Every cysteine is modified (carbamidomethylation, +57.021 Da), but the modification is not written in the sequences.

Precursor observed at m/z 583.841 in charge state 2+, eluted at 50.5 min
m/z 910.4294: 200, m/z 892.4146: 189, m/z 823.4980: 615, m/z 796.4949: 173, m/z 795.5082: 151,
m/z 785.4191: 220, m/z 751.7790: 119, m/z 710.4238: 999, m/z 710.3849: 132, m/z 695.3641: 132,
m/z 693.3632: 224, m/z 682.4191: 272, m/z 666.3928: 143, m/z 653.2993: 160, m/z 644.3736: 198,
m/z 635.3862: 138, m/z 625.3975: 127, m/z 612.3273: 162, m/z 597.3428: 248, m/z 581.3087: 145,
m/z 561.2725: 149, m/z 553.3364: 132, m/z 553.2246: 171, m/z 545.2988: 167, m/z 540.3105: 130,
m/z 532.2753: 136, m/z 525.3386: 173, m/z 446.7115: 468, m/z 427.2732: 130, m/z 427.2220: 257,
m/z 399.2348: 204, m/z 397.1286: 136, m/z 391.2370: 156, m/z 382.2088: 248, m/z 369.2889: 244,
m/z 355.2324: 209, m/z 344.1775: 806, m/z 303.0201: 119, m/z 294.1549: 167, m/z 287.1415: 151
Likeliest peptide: LGLIAGGGALPVE (50%)
Neutral mass: 1165.667 Da
Peaks accounted for:
* 344.1775 = y3
* 525.3386 = b6
* 710.4238 = b9
* 823.4980 = b10
* 795.5082 = a10
* 355.2324 = int(GLIA)

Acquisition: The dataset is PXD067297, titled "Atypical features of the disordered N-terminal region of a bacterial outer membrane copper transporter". Sample: Caulobacter vibrioides NA1000. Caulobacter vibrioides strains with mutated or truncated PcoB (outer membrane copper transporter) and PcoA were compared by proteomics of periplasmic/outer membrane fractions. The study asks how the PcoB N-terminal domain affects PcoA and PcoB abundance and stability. Sample details: strain: NA1000; medium: PYE. Proteins were subjected to digestion with trypsin. The peptides were measured on timsTOF Pro.